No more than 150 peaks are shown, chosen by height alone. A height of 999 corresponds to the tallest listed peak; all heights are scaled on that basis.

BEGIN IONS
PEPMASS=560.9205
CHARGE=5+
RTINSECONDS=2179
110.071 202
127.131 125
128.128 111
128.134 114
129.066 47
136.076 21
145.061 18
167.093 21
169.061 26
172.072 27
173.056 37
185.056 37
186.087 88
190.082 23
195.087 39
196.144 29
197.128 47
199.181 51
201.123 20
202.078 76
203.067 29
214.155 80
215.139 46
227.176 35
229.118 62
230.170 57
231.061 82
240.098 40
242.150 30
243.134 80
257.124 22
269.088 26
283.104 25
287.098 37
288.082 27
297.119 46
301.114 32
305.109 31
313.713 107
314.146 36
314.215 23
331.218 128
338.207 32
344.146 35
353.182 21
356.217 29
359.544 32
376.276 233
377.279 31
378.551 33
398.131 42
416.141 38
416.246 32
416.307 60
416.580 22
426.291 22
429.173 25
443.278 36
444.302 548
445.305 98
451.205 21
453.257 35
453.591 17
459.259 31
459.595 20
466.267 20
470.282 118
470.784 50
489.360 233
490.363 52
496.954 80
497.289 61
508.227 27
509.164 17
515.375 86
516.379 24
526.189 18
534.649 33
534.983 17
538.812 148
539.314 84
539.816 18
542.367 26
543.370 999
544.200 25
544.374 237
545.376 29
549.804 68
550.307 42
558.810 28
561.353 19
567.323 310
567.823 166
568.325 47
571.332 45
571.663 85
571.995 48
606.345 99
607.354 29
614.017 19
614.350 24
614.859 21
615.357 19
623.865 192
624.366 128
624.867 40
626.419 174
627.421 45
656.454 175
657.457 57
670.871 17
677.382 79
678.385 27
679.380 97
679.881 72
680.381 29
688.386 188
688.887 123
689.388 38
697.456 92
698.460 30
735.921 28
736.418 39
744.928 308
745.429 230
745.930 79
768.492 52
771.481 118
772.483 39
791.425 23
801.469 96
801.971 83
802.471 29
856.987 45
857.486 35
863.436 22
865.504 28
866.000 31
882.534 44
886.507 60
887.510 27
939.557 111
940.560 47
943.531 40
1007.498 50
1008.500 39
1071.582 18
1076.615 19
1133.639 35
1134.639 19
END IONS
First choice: (tmt)-TLVIDDGQQILEIGHGNAAHLK(tmt) [almost certain]
Mods: a TMT 6/10/11-plex tag on the N-terminus and a TMT 6/10/11-plex tag on K22
Formula: C118[13C]8H208N32[15N]2O37
Calculated mass: 2799.5649 Da
Error: +0.4 ppm
Backbone bonds with an ion: 21 of 21
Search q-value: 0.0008
Measured neutral mass: 2799.566 Da
Fragment ions:
- Imm-H, 110.071
- tag reporter, 127.131
- tag reporter, 128.128
- tag reporter, 128.134
- DG-CO internal, 145.061
- GH-CO internal, 167.093
- GN internal, 172.072
- DG internal, 173.056
- GQ internal, 186.087
- GH internal, 195.087
- IL-CO internal, 199.181
- ID-CO internal, 201.123
- DD-CO internal, 203.067
- QI-CO internal, 214.155
- LE-CO internal, 215.139
- IL internal, 227.176
- ID internal, 229.118
- tag ion, 230.170
- DD internal, 231.061
- QI internal, 242.150
- LE internal, 243.134
- QQ internal, 257.124
- DDG internal, 288.082
- DGQ internal, 301.114
- y_3++, 313.713
- GQQ internal, 314.146
- y_3++ M+1, 314.215
- b_1, 331.218
- ILE-H2O internal, 338.207
- IDD internal, 344.146
- ILE internal, 356.217
- y_8+++, 359.544
- y_1, 376.276
- y_1 M+1, 377.279
- y_9+++, 378.551
- DDGQ internal, 416.141
- y_10+++, 416.246
- a_2, 416.307
- y_10+++ M+1, 416.580
- b_2-H2O, 426.291
- DGQQ internal, 429.173
- b_2, 444.302
- b_2 M+1, 445.305
- y_11+++, 459.259
- y_11+++ M+1, 459.595
- y_7++, 470.282
- y_7++ M+1, 470.784
- y_2, 489.360
- y_2 M+1, 490.363
- y_12+++, 496.954
- y_12+++ M+1, 497.289
- a_3, 515.375
- a_3 M+1, 516.379
- y_13+++, 534.649
- y_13+++ M+1, 534.983
- y_8++, 538.812
- y_8++ M+1, 539.314
- y_8++ M+2, 539.816
- b_3, 543.370
- b_3 M+1, 544.374
- b_3 M+2, 545.376
- y_9-NH3++, 558.810
- y_9++, 567.323
- y_9++ M+1, 567.823
- y_9++ M+2, 568.325
- y_10++, 623.865
- y_10++ M+1, 624.366
- y_10++ M+2, 624.867
- y_3, 626.419
- y_3 M+1, 627.421
- b_4, 656.454
- b_4 M+1, 657.457
- y_11-H2O++, 679.380
- y_11-H2O++ M+1, 679.881
- y_11-H2O++ M+2, 680.381
- y_11++, 688.386
- y_11++ M+1, 688.887
- y_11++ M+2, 689.388
- y_4, 697.456
- y_4 M+1, 698.460
- y_12-H2O++, 735.921
- y_12-NH3++, 736.418
- y_12++, 744.928
- y_12++ M+1, 745.429
- y_12++ M+2, 745.930
- y_5, 768.492
- b_5, 771.481
- b_5 M+1, 772.483
- y_13++, 801.469
- y_13++ M+1, 801.971
- y_13++ M+2, 802.471
- y_14-NH3++, 856.987
- y_14-NH3++ M+1, 857.486
- y_14++, 865.504
- y_14++ M+1, 866.000
- y_6, 882.534
- b_6, 886.507
- b_6 M+1, 887.510
- y_7, 939.557
- y_7 M+1, 940.560
- b_7, 943.531
- b_8, 1071.582
- y_8, 1076.615
- y_9, 1133.639
- y_9 M+1, 1134.639

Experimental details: The sample was obtained from Chryseobacterium sp. P567. The protein sample was treated with trypsin for digestion. Mass spectrometer Orbitrap Exploris 480, fragmentation HCD.